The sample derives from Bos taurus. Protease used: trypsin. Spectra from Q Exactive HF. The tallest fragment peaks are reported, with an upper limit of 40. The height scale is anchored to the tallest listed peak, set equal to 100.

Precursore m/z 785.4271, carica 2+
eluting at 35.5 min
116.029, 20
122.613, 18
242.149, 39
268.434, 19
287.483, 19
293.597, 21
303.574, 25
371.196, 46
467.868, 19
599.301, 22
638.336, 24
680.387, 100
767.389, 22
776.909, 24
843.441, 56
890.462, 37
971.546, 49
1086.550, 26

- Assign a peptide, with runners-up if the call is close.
    LQELDKYPGIHTR	90%

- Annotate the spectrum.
  * 242.149 = b2
* 371.196 = b3
* 599.301 = b5
* 680.387 = y6
* 776.909 = p-NH3++
* 843.441 = y7
* 890.462 = b7
* 971.546 = y8
* 1086.550 = y9

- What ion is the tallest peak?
  The peak at m/z 680.387 is the ion y6, which here means the last 6 residues (PGIHTR), charge 1+.

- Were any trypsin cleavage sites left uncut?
  Number missed: 1, directly after K6.

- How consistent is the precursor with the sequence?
  Expected m/z 785.4228; deviation +5.4 ppm.